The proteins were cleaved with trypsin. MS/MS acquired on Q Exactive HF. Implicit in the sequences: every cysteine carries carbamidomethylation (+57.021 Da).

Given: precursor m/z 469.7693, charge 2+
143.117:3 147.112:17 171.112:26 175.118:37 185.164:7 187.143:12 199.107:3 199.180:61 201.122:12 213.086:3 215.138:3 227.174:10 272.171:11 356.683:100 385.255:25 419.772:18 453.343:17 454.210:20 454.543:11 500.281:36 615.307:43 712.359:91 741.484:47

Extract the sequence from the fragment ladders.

Charge 2+ and m/z 469.7693 put the neutral mass of the precursor at 937.524 Da.

Series: y; read from: C-terminus; start: water plus a proton (19.018):
y1 175.118: +156.100 = R
y2 272.171: +97.053 = P
y3 385.255: +113.084 = L/I
y4 500.281: +115.026 = D
y5 615.307: +115.026 = D
y6 712.359: +97.052 = P
What is left from the last y ion to MH+: 226.17 = maybe L/I + L/I

What the steps support is (226.17 Da)PDDLPR; they leave the rest open. Mass does not tell L from I, so L stands for either.

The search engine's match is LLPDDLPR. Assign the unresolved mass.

226.17: LL, 226.168 by calculation
The whole peptide comes to 937.523 Da, against 937.524 measured.

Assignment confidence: confident, 99%
Peak annotations: [(175.12, "y1+"), (272.17, "y2+"), (385.26, "y3+"), (500.28, "y4+"), (615.31, "y5+"), (712.36, "y6+"), (356.68, "y6++"), (227.17, "b2+"), (199.18, "a2+"), (213.09, "internal PD")]